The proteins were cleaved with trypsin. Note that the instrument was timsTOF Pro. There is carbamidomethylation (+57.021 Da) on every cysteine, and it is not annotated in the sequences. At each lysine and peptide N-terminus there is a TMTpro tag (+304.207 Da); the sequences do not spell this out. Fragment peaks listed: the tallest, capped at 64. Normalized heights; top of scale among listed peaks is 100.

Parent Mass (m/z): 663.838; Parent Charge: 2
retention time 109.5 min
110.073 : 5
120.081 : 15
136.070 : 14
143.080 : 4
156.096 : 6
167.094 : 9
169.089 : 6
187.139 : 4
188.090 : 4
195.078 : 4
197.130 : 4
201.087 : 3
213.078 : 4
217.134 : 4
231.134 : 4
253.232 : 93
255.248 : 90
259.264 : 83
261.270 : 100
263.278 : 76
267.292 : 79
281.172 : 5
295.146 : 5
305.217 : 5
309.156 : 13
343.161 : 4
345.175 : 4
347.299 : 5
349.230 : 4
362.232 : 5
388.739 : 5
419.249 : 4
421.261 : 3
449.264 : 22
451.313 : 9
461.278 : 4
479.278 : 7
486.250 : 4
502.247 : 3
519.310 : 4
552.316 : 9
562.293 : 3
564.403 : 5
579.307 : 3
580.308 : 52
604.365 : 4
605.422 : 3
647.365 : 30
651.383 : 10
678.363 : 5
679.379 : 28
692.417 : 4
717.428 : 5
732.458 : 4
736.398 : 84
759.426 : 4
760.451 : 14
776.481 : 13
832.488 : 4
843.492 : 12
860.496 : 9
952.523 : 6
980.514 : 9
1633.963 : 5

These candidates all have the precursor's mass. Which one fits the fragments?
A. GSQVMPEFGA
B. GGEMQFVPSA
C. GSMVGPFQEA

C, namely GSMVGPFQEA. b and y ions matched to peaks: 2 for A, 2 for B and 6 for C.

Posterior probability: 98%
Labelled peaks: 120.081 -> imm F | 201.087 -> y2-H2O | 362.232 -> b1 | 449.264 -> b2 | 552.316 -> a3 | 562.293 -> b3-H2O | 580.308 -> b3 | 651.383 -> a4 | 679.379 -> b4 | 736.398 -> b5 | 952.523 -> a7 | 980.514 -> b7